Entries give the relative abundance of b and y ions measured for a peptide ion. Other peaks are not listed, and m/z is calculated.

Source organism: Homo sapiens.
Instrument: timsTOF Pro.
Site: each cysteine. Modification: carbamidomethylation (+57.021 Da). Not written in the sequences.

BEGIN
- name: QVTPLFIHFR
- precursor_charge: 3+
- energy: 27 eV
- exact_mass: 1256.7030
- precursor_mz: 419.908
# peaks
286.669 (int. 999) [y(4)^2+]
322.187 (int. 402) [y(2)]
329.182 (int. 481) [b(3)]
360.203 (int. 652) [y(5)^2+]
459.246 (int. 268) [y(3)]
465.271 (int. 587) [y(7)^2+]
572.330 (int. 874) [y(4)]
686.387 (int. 264) [b(6)]
719.399 (int. 902) [y(5)]
832.483 (int. 587) [y(6)]
929.536 (int. 287) [y(7)]
END

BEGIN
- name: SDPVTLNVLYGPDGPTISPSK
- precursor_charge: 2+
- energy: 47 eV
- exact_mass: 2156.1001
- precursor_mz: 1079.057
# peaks
331.198 (int. 407) [y(3)]
399.187 (int. 510) [b(4)]
418.230 (int. 623) [y(4)]
500.235 (int. 463) [b(5)]
531.314 (int. 277) [y(5)]
613.319 (int. 307) [b(6)]
727.362 (int. 394) [b(7)]
729.414 (int. 999) [y(7)]
786.436 (int. 281) [y(8)]
826.430 (int. 182) [b(8)]
901.463 (int. 290) [y(9)]
939.515 (int. 199) [b(9)]
998.515 (int. 246) [y(10)]
1055.537 (int. 164) [y(11)]
1102.578 (int. 342) [b(10)]
1159.599 (int. 186) [b(11)]
1218.600 (int. 281) [y(12)]
1331.684 (int. 39) [y(13)]
1428.701 (int. 99) [b(14)]
1430.753 (int. 195) [y(14)]
END

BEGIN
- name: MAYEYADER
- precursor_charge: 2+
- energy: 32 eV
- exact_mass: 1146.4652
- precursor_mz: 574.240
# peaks
304.162 (int. 544) [y(2)]
419.188 (int. 552) [y(3)]
490.226 (int. 358) [y(4)]
653.289 (int. 999) [y(5)]
658.254 (int. 529) [b(5)]
782.332 (int. 626) [y(6)]
945.395 (int. 574) [y(7)]
1016.432 (int. 634) [y(8)]
END

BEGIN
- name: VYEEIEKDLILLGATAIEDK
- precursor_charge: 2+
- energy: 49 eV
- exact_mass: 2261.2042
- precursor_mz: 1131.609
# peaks
391.182 (int. 488) [y(3)]
504.266 (int. 409) [y(4)]
521.224 (int. 999) [b(4)]
575.304 (int. 551) [y(5)]
634.308 (int. 739) [b(5)]
676.351 (int. 362) [y(6)]
747.388 (int. 621) [y(7)]
763.351 (int. 991) [b(6)]
804.410 (int. 779) [y(8)]
917.494 (int. 212) [y(9)]
1006.473 (int. 677) [b(8)]
1030.578 (int. 480) [y(10)]
1119.557 (int. 150) [b(9)]
1143.662 (int. 283) [y(11)]
1232.641 (int. 417) [b(10)]
1345.725 (int. 220) [b(11)]
END

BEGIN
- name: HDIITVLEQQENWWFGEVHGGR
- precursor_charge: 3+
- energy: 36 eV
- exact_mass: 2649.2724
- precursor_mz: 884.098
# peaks
289.162 (int. 331) [y(3)]
366.177 (int. 659) [b(3)]
426.221 (int. 331) [y(4)]
479.261 (int. 519) [b(4)]
580.309 (int. 301) [b(5)]
654.332 (int. 489) [y(6)]
710.857 (int. 401) [b(12)^2+]
711.353 (int. 593) [y(7)]
737.337 (int. 567) [y(12)^2+]
792.461 (int. 222) [b(7)]
803.897 (int. 467) [b(13)^2+]
858.422 (int. 384) [y(8)]
921.504 (int. 297) [b(8)]
929.916 (int. 288) [y(15)^2+]
1044.501 (int. 218) [y(9)]
1049.563 (int. 100) [b(9)]
1086.516 (int. 999) [y(18)^2+]
1177.621 (int. 201) [b(10)]
1199.601 (int. 323) [y(20)^2+]
1230.580 (int. 83) [y(10)]
1306.664 (int. 366) [b(11)]
1420.707 (int. 183) [b(12)]
1606.786 (int. 275) [b(13)]
END

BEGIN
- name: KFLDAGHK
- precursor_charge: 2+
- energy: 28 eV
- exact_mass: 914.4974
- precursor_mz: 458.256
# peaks
389.255 (int. 810) [b(3)]
412.230 (int. 999) [y(4)]
527.257 (int. 988) [y(5)]
640.341 (int. 841) [y(6)]
769.399 (int. 778) [b(7)]
787.410 (int. 757) [y(7)]
END

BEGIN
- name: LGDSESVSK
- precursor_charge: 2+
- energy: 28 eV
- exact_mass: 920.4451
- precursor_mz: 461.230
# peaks
333.213 (int. 210) [y(3)]
420.245 (int. 398) [y(4)]
549.288 (int. 217) [y(5)]
751.347 (int. 417) [y(7)]
808.368 (int. 999) [y(8)]
END

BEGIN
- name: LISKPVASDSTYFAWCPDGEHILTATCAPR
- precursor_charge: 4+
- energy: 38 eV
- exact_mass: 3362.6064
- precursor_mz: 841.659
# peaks
442.302 (int. 460) [b(4)]
503.239 (int. 329) [y(4)]
539.355 (int. 401) [b(5)]
570.303 (int. 999) [y(10)^2+]
604.287 (int. 579) [y(5)]
663.335 (int. 664) [y(12)^2+]
675.324 (int. 421) [y(6)]
705.369 (int. 506) [b(13)^2+]
709.461 (int. 611) [b(7)]
740.888 (int. 677) [b(14)^2+]
769.375 (int. 611) [y(14)^2+]
776.372 (int. 559) [y(7)]
849.390 (int. 683) [y(15)^2+]
889.456 (int. 480) [y(8)]
911.520 (int. 381) [b(9)]
942.430 (int. 552) [y(16)^2+]
977.949 (int. 539) [y(17)^2+]
998.552 (int. 302) [b(10)]
1002.540 (int. 361) [y(9)]
1048.493 (int. 808) [b(19)^2+]
1051.483 (int. 559) [y(18)^2+]
1099.599 (int. 565) [b(11)]
1133.014 (int. 506) [y(19)^2+]
1139.599 (int. 447) [y(10)]
1183.538 (int. 605) [y(20)^2+]
1262.663 (int. 355) [b(12)]
1325.663 (int. 894) [y(12)]
END

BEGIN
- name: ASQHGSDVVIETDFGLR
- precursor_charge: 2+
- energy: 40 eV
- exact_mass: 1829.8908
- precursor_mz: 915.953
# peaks
424.194 (int. 630) [b(4)]
481.215 (int. 722) [b(5)]
492.293 (int. 596) [y(4)]
568.247 (int. 932) [b(6)]
683.274 (int. 453) [b(7)]
708.367 (int. 504) [y(6)]
782.343 (int. 839) [b(8)]
837.410 (int. 999) [y(7)]
881.411 (int. 537) [b(9)]
950.494 (int. 361) [y(8)]
994.495 (int. 613) [b(10)]
1049.563 (int. 437) [y(9)]
1123.538 (int. 688) [b(11)]
1263.658 (int. 445) [y(11)]
1339.612 (int. 437) [b(13)]
1407.711 (int. 663) [y(13)]
END